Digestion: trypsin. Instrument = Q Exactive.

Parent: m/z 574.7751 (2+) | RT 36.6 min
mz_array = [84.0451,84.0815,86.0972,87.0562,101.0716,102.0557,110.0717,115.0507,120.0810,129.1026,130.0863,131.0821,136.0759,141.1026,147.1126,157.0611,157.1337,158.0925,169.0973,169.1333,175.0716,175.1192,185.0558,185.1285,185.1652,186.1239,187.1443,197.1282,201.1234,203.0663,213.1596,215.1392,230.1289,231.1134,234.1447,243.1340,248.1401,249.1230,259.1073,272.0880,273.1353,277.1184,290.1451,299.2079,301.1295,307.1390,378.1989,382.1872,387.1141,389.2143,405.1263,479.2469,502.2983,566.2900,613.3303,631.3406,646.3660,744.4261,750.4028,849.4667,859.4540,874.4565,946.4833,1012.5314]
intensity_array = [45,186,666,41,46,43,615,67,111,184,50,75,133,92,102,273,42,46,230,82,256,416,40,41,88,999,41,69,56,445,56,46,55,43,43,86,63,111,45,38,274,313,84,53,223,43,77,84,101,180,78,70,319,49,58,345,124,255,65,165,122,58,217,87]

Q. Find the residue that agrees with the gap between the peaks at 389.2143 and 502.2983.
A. Peak-to-peak difference 113.0840; matches leucine or isoleucine (L/I), residue mass 113.0841.

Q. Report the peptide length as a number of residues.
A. Its length is 10 residues.

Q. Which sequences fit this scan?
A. SN(deam)SDLEIVDR
Conf.: confident, 98%
Alternative assignments: none

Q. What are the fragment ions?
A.
y1	175.1192
y2	290.1451
y3	389.2143
y4	502.2983
y5	631.3406
y6	744.4261
y7	859.4540
y8	946.4833
b2	203.0663
b4	405.1263
y1-17	158.0925
y5-18	613.3303
b2-18	185.0558
b3-18	272.0880
b4-18	387.1141
a2	175.0716
E-18 immonium	84.0451
L/I immonium	86.0972
E immonium	102.0557

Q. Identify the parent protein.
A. Uncharacterized protein (MXAN_3695, Q1D641), residues 29 to 38.

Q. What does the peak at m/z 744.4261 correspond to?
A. The ion observed at m/z 744.4261 is y6. It represents the last 6 residues (LEIVDR), charge 1+.

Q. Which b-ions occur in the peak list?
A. b2 and b4.

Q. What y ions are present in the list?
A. y1, y2, y3, y4, y5, y6, y7 and y8.